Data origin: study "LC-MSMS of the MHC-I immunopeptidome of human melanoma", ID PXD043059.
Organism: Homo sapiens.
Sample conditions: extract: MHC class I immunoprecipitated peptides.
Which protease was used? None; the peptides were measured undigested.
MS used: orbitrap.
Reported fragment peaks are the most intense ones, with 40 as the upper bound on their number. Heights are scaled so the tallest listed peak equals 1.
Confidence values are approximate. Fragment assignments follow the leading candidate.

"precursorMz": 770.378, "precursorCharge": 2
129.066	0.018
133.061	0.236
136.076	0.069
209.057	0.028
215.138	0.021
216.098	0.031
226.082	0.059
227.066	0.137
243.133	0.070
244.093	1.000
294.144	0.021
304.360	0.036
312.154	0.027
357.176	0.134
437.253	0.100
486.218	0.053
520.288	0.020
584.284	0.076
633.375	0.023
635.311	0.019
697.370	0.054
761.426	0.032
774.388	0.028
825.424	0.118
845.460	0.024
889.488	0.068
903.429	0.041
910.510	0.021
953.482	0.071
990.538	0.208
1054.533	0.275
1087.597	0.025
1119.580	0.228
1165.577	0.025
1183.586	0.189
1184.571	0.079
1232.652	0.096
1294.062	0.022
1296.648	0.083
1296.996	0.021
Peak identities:
y3 +RVY: 437.25
y4 +M[Oxidation]: 584.28
y5 +L: 697.37
y6 +Q: 825.42
y7 +Q: 953.48
y8 +T: 1054.53
y9 +E: 1183.59
y10 +I: 1296.65
b2 +DQ: 244.09
b3 +I: 357.18
b4 +E: 486.22
y4-CH4SO: 520.29
y5-CH4SO: 633.38
y6-CH4SO: 761.43
y7-CH4SO: 889.49
y8-CH4SO: 990.54
y9-CH4SO: 1119.58
y9-H2O: 1165.58
b2-H2O: 226.08
b2-NH3: 227.07
a2: 216.10
internal-IE-CO: 215.14
internal-IE: 243.13
imm. Y: 136.08
Top hit: DQIETQQLM[Oxidation]RVY
Probability: 99%
PTMs: oxidation on M9
Calculated mass: 1538.7399 Da
Matched intensity: 81%
Measured neutral mass: 1538.741 Da